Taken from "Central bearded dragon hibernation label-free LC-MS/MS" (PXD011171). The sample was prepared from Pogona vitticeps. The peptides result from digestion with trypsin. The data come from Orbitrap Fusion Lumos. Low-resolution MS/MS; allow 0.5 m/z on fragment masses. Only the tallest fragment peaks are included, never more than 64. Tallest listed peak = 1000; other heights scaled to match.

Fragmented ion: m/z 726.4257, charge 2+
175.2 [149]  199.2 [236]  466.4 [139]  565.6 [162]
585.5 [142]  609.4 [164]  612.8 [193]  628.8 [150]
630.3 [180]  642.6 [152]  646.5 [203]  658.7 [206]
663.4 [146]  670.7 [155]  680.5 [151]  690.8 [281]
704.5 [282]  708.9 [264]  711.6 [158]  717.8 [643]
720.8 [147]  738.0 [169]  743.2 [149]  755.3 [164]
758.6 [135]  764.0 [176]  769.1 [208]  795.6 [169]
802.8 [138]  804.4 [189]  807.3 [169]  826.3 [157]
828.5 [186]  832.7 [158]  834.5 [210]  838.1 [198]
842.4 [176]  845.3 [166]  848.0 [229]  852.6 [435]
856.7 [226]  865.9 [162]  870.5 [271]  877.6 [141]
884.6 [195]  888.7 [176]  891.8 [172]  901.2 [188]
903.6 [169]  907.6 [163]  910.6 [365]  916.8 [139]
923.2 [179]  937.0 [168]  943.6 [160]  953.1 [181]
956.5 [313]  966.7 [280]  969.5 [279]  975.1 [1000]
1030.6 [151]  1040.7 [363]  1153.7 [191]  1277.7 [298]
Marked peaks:
| m/z | ion |
|---|---|
| 175.2 | y1 +R |
| 630.3 | y6 |
| 642.6 | y12++ |
| 466.4 | b5 |
| 565.6 | b6 +V |
| 1277.7 | b13 |
| 804.4 | b8-H2O |
| 717.8 | parent-H2O++ |
Putative IDs:
1) APIIAVTRNAQAAR (very high)
Chemical formula: C62H110N22O18
Error: +0.0 ppm
Intensity explained: 14%
Protein match: Pyruvate kinase (PKM, A0ABM5EXZ5)
Species: Pogona vitticeps
Neutral mass: 1450.837 Da
Order not shown by the fragments: A1-P2, I3-A5, T7-R8, N9-A13